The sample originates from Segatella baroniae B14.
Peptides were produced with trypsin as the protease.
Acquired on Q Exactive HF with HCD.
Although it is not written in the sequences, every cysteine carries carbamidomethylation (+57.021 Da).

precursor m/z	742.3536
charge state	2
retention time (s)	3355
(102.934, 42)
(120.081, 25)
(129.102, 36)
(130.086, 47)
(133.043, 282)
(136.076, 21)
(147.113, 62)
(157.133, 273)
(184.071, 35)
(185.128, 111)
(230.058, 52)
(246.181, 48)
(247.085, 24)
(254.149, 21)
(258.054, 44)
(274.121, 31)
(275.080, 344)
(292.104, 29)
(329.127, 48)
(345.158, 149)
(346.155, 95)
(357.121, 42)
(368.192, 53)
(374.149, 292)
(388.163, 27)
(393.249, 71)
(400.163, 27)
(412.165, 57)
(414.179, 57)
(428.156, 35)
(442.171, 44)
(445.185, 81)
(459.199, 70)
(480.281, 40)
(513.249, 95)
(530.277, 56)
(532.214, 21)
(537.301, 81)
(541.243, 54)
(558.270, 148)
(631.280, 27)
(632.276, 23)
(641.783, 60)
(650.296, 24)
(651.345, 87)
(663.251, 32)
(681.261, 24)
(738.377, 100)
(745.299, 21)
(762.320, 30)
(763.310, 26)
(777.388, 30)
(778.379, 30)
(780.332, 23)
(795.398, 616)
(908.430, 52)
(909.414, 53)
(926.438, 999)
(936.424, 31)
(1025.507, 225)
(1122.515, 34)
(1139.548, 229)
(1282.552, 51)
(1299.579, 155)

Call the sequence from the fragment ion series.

The precursor sits at m/z 742.3536 with charge 2+, so the neutral mass is 1482.693 Da.

y series, C-terminal end first, starting from the mass of water plus a proton (19.018):
y1 147.113: +128.095 = K
y2 246.181: +99.068 = V
y3 393.249: +147.068 = F
y4 480.281: +87.032 = S
y5 537.301: +57.020 = G
y6 651.345: +114.044 = N
y7 738.377: +87.032 = S
y8 795.398: +57.021 = G
y9 926.438: +131.040 = M
y10 1025.507: +99.069 = V
y11 1139.548: +114.041 = N
y12 1299.579: +160.031 = C(+57.02)
Step from the last y ion to MH+: 184.12 = a gap that fits A + L/I (order open)

b ions, from the N-terminus, starting at a proton (1.007):
b2 185.128: +184.121 = a gap that fits A + L/I (order open)
b3 345.158: +160.030 = C(+57.02)
b4 459.199: +114.041 = N
b5 558.270: +99.071 = V

Sequence with mass gaps: [gap 184.121]CNVMGSNGSFVK.

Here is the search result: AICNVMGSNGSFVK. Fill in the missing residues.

AI weighs 184.121, for the gap of 184.121.
The whole peptide comes to 1482.696 Da, against 1482.693 measured.

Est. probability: 0.99
Annotation:
120.081,imm F
129.102,y1-H2O
130.086,y1-NH3
133.043,imm C(cam)
147.113,y1
157.133,a2
185.128,b2
246.181,y2
247.085,int(CN-CO)
274.121,int(IC)
275.080,int(CN)
345.158,b3
374.149,int(CNV)
388.163,int(ICN)
393.249,y3
442.171,b4-NH3
459.199,b4
480.281,y4
530.277,a5
537.301,y5
541.243,b5-NH3
558.270,b5
641.783,y12-NH3++
650.296,y12++
651.345,y6
738.377,y7
777.388,y8-H2O
778.379,y8-NH3
795.398,y8
908.430,y9-H2O
909.414,y9-NH3
926.438,y9
1025.507,y10
1122.515,y11-NH3
1139.548,y11
1282.552,y12-NH3
1299.579,y12